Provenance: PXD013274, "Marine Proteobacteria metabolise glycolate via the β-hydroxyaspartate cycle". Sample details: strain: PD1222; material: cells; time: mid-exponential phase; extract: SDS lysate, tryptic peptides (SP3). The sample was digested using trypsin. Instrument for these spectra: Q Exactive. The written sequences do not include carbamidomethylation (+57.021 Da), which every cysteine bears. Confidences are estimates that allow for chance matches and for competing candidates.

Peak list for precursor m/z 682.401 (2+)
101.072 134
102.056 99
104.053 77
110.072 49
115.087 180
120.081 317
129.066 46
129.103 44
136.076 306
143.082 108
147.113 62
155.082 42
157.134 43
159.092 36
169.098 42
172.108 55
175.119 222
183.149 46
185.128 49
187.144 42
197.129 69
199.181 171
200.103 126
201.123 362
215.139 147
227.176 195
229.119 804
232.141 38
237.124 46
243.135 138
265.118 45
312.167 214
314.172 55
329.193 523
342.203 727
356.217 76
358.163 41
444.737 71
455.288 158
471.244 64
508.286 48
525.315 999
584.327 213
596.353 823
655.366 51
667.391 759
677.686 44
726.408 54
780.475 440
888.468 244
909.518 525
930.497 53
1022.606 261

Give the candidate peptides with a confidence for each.
DLLLELAAPVPGR 0.99

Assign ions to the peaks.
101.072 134 ?
102.056 99 imm. E
104.053 77 ?
110.072 49 ?
115.087 180 int. AA-CO
120.081 317 ?
129.066 46 ?
129.103 44 ?
136.076 306 ?
143.082 108 int. AA
147.113 62 ?
155.082 42 int. PG
157.134 43 int. LA-CO
159.092 36 ?
169.098 42 int. AP
172.108 55 ?
175.119 222 y(1)
183.149 46 ?
185.128 49 int. LA
187.144 42 ?
197.129 69 int. PV
199.181 171 int. LL-CO
200.103 126 ?
201.123 362 a(2)
215.139 147 int. LE-CO
227.176 195 int. LL
229.119 804 b(2)
232.141 38 y(2)
237.124 46 ?
243.135 138 int. LE
265.118 45 ?
312.167 214 y(3)-NH3
314.172 55 int. ELA
329.193 523 y(3)
342.203 727 b(3)
356.217 76 int. LLE
358.163 41 ?
444.737 71 ?
455.288 158 b(4)
471.244 64 ?
508.286 48 y(5)-NH3
525.315 999 y(5)
584.327 213 b(5)
596.353 823 y(6)
655.366 51 ?
667.391 759 y(7)
677.686 44 ?
726.408 54 ?
780.475 440 y(8)
888.468 244 ?
909.518 525 y(9)
930.497 53 ?
1022.606 261 y(10)

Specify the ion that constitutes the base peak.
m/z 525.315 is identified as y(5), representing the last 5 residues (PVPGR), charge 1+.